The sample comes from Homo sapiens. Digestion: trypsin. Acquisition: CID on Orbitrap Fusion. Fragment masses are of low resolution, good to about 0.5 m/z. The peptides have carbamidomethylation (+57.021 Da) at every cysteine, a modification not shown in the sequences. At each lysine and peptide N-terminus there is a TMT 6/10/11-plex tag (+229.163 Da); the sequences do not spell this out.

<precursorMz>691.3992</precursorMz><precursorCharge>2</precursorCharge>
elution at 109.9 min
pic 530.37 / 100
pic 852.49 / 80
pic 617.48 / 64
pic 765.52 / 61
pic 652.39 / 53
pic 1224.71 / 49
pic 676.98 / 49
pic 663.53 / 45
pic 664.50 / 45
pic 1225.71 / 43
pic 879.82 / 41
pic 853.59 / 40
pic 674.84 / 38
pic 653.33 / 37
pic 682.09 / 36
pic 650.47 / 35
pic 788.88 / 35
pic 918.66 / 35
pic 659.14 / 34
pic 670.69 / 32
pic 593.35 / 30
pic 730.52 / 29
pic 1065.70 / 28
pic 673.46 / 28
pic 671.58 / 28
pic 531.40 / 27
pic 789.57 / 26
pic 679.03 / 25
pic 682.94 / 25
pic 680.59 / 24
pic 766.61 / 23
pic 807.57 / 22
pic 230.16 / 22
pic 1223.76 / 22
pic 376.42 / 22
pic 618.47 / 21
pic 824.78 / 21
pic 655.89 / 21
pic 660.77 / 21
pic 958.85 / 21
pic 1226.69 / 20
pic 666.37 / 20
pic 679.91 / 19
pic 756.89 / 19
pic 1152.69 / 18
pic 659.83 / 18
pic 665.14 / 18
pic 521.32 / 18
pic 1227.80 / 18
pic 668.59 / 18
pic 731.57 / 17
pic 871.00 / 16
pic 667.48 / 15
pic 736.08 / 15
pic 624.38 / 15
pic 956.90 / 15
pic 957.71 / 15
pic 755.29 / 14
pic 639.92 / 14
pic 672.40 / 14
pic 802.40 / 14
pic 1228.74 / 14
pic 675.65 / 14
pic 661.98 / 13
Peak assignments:
- 376.42: y(1)
- 530.37: y(3)
- 617.48: y(4)
- 730.52: y(5)
- 918.66: y(7)
- 1065.70: y(8)
- 521.32: b(3)
- 652.39: b(4)
- 765.52: b(5)
- 852.49: b(6)
- 624.38: a(4)
- 531.40: y(3) isotope
- 618.47: y(4) isotope
- 731.57: y(5) isotope
- 766.61: b(5) isotope
- 853.59: b(6) isotope
Top candidate: SFGMLSPGK
Confidence in the match: confident, 99%
Alternative assignments: none
Modifications: only the fixed ones | Calculated monoisotopic mass: 1380.7841 Da | Precursor error: -0.2 ppm | Backbone bonds with an ion: 7 of 8 | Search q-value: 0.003 | Taxon: Homo sapiens | Observed mass: 1380.784 Da | Order not shown by the fragments: P7-G8